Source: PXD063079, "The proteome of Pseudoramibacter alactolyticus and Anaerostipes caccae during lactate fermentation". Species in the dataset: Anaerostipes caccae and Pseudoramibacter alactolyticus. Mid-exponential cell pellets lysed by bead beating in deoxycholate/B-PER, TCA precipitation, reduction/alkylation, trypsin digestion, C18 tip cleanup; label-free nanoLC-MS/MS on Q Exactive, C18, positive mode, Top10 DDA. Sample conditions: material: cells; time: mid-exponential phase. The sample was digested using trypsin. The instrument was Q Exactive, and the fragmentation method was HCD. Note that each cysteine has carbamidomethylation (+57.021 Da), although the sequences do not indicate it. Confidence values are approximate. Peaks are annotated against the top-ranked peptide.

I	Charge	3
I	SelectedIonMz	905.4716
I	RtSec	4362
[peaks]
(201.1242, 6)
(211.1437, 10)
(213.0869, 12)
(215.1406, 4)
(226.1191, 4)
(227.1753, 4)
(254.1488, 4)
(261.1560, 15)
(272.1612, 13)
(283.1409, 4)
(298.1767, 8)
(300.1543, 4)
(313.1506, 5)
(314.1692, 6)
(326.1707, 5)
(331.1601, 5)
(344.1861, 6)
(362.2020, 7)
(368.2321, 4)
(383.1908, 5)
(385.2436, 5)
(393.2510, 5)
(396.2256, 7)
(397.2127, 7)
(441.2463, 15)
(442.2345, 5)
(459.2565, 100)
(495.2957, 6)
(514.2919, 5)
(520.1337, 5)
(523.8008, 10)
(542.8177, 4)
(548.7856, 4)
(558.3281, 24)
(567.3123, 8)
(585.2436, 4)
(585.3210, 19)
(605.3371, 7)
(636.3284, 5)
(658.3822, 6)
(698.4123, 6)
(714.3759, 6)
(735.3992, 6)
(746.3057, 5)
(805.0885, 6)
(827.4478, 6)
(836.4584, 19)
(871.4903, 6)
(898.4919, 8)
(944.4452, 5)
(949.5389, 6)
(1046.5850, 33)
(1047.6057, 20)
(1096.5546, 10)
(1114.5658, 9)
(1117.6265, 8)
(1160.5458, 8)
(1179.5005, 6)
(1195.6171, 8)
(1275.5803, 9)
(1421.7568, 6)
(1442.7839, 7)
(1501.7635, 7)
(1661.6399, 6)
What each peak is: 459.26 is y4, 558.33 is y5, 585.32 is b6, 441.25 is y4-H2O, 261.16 is y2, 272.16 is b3, 1096.55 is b11-H2O, 1114.57 is b11, 1275.58 is y11, 298.18 is internal VPT, 898.49 is b9, 567.31 is b6-H2O, 1195.62 is b12-H2O, 1160.55 is y10, 1501.76 is y13, 362.20 is y3, 344.19 is y3-H2O, 698.41 is b7, 871.49 is y8, 314.17 is internal LEA, 827.45 is b8, 201.12 is internal TV, 385.24 is b4, 520.13 is internal DECD, 514.29 is b5, 313.15 is internal PTN, 442.23 is y4-NH3, 227.18 is internal LL, 254.15 is b3-H2O
ID: SALLEAIEADTVLLDECDVVVPTNK, probability 0.99
Explained intensity: 56% | Backbone bonds with an ion: 16 of 24 | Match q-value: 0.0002 | Protein match: Glycolate oxidase, subunit GlcD (ANACAC_01345, B0MCQ3) | Protein positions: 337-361